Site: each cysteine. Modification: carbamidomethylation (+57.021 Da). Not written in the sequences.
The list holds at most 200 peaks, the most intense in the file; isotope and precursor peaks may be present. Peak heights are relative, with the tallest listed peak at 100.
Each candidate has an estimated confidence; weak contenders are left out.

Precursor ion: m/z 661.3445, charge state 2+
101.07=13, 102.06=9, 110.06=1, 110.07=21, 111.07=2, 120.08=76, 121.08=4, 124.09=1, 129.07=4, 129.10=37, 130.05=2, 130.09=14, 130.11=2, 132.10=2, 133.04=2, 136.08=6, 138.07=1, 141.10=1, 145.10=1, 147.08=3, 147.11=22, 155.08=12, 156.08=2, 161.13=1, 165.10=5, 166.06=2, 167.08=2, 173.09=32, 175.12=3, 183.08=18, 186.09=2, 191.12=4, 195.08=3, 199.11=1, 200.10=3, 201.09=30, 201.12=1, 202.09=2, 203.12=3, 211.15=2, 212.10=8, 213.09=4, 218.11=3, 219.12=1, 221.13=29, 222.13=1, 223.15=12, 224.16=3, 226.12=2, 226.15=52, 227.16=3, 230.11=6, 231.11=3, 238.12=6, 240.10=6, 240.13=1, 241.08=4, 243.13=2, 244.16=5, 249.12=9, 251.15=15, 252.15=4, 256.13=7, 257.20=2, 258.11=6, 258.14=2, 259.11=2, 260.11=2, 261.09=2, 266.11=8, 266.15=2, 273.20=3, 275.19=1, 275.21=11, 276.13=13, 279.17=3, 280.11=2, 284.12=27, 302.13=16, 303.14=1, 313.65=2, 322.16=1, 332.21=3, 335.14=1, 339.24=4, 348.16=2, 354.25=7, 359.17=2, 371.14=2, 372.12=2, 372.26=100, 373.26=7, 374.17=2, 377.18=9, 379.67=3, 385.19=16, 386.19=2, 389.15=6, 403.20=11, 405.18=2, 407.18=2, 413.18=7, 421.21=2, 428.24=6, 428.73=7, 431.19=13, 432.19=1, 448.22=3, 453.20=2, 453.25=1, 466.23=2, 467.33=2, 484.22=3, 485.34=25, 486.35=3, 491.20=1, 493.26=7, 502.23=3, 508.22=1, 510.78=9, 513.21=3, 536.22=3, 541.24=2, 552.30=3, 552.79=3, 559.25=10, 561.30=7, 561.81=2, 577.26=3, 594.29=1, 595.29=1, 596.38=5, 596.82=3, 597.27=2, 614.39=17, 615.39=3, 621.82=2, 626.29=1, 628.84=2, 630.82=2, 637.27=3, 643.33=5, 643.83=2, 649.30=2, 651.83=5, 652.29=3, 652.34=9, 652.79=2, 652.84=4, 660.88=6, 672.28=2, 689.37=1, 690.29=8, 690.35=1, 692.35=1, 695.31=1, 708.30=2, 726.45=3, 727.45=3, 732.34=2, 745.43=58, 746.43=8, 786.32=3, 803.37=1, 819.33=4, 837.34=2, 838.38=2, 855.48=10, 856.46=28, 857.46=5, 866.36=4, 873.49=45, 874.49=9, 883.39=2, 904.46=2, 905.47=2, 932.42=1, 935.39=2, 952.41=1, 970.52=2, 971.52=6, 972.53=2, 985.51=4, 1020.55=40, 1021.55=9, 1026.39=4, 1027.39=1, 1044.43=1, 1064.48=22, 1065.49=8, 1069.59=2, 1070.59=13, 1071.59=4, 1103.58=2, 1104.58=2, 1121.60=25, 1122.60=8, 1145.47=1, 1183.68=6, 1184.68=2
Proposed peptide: EATFQMELPKK
How sure: secure, 99%
Modified residues: none | Chemical formula: C59H96N14O18S | Monoisotopic mass: 1320.6748 Da | Precursor mass error: -0.2 ppm | Residues whose order the peaks leave open: none
Fragment assignments: 101.07 is Q immonium; 102.06 is a1; 120.08 is F immonium; 121.08 is F immonium isotope; 129.10 is y1-H2O; 130.09 is y1-NH3; 130.11 is y1-H2O isotope; 147.11 is y1; 173.09 is a2; 183.08 is b2-H2O; 201.09 is b2; 202.09 is b2 isotope; 211.15 is int. LP; 221.13 is int. TF-CO; 222.13 is int. TF-CO isotope; 226.15 is int. PK; 227.16 is int. PK isotope; 231.11 is int. TF-H2O; 243.13 is int. EL; 249.12 is int. TF; 257.20 is y2-H2O; 260.11 is int. QM; 261.09 is int. ME; 275.21 is y2; 276.13 is int. FQ; 284.12 is b3-H2O; 302.13 is b3; 303.14 is b3 isotope; 339.24 is int. LPK; 354.25 is y3-H2O; 359.17 is int. TFQ-H2O; 371.14 is int. QME-H2O; 372.26 is y3; 373.26 is y3 isotope; 374.17 is int. MEL; 377.18 is int. TFQ; 389.15 is int. QME; 407.18 is int. FQM; 428.24 is y7-H2O^2+; 428.73 is y7-NH3^2+; 431.19 is b4-H2O; 432.19 is b4-H2O isotope; 448.22 is int. ATFQ; 467.33 is y4-H2O; 485.34 is y4; 486.35 is y4 isotope; 502.23 is int. QMEL; 508.22 is int. TFQM; 510.78 is y8^2+; 536.22 is int. FQME; 552.30 is y9-H2O^2+; 559.25 is b5-H2O; 561.30 is y9^2+; 561.81 is y9^2+ isotope; 577.26 is b5; 596.38 is y5-H2O; 596.82 is y10^2+; 614.39 is y5; 615.39 is y5 isotope; 652.34 is p-H2O^2+; 652.84 is p-H2O^2+ isotope; 690.29 is b6-H2O; 708.30 is b6; 745.43 is y6; 746.43 is y6 isotope; 819.33 is b7-H2O; 837.34 is b7; 855.48 is y7-H2O; 856.46 is y7-NH3; 857.46 is y7-NH3 isotope; 873.49 is y7; 874.49 is y7 isotope; 932.42 is b8-H2O; 1020.55 is y8; 1021.55 is y8 isotope; 1104.58 is y9-NH3; 1121.60 is y9; 1122.60 is y9 isotope

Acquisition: Species in the dataset: Homo sapiens and Mycobacterium tuberculosis H37Rv. The sample: material: exhaled breath condensate; extract: total protein, trypsin digest. The peptides come from proteins digested with trypsin. Instrument for these spectra: Q Exactive HF-X.